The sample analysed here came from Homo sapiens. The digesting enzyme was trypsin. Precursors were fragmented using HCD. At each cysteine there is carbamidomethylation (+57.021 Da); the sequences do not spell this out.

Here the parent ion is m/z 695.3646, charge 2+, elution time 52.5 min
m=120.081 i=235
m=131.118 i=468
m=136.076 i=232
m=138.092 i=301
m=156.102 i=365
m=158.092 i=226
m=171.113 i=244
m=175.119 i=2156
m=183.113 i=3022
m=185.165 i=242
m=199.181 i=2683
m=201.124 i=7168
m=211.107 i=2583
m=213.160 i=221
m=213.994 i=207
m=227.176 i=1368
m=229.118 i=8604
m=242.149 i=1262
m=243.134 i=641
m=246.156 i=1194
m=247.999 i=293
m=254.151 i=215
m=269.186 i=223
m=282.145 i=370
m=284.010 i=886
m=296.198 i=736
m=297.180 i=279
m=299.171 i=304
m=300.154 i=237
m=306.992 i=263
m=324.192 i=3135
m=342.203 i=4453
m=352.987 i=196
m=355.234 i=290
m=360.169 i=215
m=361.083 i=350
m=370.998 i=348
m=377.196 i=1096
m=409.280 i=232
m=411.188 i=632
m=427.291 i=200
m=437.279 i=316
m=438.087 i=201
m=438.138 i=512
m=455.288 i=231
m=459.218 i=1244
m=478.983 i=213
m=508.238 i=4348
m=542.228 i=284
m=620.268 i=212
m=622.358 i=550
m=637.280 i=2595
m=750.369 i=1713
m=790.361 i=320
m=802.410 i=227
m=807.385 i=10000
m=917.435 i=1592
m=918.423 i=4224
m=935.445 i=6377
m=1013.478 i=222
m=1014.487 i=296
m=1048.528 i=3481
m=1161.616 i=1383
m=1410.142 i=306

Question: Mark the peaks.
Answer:
mz,ion
807.385,y7
229.118,b2
201.124,a2
935.445,y8
342.203,b3
508.238,y4
918.423,y8-NH3
1048.528,y9
324.192,b3-H2O
199.181,internal LL-CO
637.280,y5
211.107,b2-H2O
175.119,y1
750.369,y6
917.435,y8-H2O
1161.616,y10
227.176,internal LL
242.149,internal LQ
459.218,y8-H2O++
246.156,y2
377.196,y3
243.134,internal LE
622.358,b6-H2O
282.145,internal GLE-H2O
790.361,y7-NH3
437.279,b4-H2O
299.171,internal LQG
355.234,internal LLQ
171.113,internal GL
185.165,internal VL-CO
300.154,internal GLE
455.288,b4
158.092,y1-NH3
213.160,internal VL
360.169,y3-NH3
427.291,a4

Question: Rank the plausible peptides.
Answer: EVLLQGLEMMAR, near certain, 99%

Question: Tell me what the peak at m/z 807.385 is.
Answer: Identity of m/z 807.385: y7 - the last 7 residues (GLEMMAR), charge 1+.